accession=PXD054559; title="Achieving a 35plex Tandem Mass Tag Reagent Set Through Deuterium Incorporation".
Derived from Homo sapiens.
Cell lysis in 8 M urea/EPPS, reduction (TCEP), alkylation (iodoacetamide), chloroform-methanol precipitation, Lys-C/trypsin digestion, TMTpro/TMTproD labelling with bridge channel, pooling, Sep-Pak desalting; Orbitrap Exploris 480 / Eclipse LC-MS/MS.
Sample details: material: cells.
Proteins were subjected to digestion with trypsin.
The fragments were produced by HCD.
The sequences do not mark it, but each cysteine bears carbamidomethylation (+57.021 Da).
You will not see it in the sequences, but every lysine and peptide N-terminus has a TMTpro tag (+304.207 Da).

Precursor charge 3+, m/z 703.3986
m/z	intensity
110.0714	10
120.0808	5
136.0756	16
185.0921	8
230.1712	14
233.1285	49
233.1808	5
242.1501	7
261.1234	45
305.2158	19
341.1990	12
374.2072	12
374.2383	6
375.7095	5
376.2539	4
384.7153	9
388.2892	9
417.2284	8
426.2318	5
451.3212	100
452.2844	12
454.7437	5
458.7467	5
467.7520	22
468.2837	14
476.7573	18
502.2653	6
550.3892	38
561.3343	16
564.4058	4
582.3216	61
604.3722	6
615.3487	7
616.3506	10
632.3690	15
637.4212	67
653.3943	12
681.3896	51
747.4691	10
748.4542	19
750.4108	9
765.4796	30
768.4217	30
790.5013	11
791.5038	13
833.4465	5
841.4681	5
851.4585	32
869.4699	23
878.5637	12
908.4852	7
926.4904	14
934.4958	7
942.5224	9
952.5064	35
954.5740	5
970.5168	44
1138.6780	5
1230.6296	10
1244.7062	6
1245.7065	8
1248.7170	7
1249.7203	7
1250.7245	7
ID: YNVSTTPYLQSVK
Probability correct: 99%
Mods: only the fixed ones
Formula: C84[13C]14H156N18[15N]4O28
Monoisotopic mass: 2107.1811 Da
Precursor error: -3.4 ppm
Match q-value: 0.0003
Precursor neutral mass: 2107.174 Da
Matched peaks: imm Y at 136.0756 | PY-CO internal at 233.1285 | LQ internal at 242.1501 | PY internal at 261.1234 | cleaved tag at 305.2158 | PYL internal at 374.2072 | y4-H2O++ at 374.2383 | y1 at 451.3212 | PYLQ internal at 502.2653 | y2 at 550.3892 | y7-NH3++ at 561.3343 | b2 at 582.3216 | y3 at 637.4212 | a3 at 653.3943 | b3 at 681.3896 | y4-H2O at 747.4691 | y4-NH3 at 748.4542 | b4-H2O at 750.4108 | y4 at 765.4796 | b4 at 768.4217 | b5-H2O at 851.4585 | b5 at 869.4699 | y5 at 878.5637 | a6 at 942.5224 | b6-H2O at 952.5064 | b6 at 970.5168 | y7 at 1138.6780 | b8 at 1230.6296